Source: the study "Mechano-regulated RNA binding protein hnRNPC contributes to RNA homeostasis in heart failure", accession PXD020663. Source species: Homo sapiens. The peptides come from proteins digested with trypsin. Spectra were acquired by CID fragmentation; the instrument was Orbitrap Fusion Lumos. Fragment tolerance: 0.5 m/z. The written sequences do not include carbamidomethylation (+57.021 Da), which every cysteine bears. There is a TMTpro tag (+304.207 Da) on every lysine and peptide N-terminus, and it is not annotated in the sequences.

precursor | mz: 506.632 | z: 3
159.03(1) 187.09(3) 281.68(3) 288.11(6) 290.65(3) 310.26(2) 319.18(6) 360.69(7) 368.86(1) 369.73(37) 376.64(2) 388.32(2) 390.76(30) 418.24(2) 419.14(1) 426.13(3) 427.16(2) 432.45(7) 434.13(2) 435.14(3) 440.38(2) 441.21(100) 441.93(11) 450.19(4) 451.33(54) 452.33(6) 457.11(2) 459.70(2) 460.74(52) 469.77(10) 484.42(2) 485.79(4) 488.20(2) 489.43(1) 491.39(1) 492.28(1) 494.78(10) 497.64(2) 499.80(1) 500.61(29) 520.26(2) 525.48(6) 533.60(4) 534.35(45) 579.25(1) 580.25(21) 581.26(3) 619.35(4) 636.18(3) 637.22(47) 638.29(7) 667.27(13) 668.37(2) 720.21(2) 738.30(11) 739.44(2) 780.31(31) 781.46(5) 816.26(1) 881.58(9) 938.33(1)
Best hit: FTNITGEK [99%]
Modified residues: only the fixed ones
Theoretical neutral mass: 1516.8746 Da
Cleavages seen: 5 of 7
Protein: Titin (TTN, Q8WZ42)
Protein's organism: Homo sapiens
Order not shown by the fragments: F1-N3
Peak labels: y2(2+) (290.65) | y3(2+) (319.18) | y4-H2O(2+) (360.69) | y4(2+) (369.73) | b4(2+) (390.76) | y5(2+) (426.13) | b5(2+) (441.21) | y1 (451.33) | b6-H2O(2+) (460.74) | b6(2+) (469.77) | precursor-H2O(3+) (500.61) | b7(2+) (534.35) | y2 (580.25) | y2 isotope (581.26) | y3-H2O (619.35) | y3 (637.22) | y3 isotope (638.29) | b3 (667.27) | b3 isotope (668.37) | y4 (738.30) | y4 isotope (739.44) | b4 (780.31) | b4 isotope (781.46) | b5 (881.58)